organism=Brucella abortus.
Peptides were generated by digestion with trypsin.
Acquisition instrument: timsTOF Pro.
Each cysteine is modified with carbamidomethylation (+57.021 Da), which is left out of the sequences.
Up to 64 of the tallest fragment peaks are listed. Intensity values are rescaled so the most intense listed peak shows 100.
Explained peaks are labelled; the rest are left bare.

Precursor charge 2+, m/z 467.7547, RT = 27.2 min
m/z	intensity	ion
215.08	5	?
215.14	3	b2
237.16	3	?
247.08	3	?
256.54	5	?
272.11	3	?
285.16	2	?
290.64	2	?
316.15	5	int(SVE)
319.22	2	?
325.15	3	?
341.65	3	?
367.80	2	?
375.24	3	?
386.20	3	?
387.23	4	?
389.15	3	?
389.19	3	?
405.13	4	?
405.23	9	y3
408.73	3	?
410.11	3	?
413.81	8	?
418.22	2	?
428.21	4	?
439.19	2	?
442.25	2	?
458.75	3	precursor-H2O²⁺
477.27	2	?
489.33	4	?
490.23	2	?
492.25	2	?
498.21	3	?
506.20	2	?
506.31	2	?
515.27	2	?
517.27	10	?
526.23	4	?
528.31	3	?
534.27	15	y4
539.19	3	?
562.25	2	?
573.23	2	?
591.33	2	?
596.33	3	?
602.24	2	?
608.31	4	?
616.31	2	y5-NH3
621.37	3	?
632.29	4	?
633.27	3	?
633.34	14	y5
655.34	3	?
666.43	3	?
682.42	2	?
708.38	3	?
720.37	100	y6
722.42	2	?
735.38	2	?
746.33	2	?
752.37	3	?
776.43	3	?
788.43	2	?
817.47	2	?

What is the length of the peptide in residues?
8 residues in total.

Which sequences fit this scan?
TISVEVMR
Chance of being right: 98%

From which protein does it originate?
Serine protease (BruAb1_1212, Q57CT4), residues 347 to 354.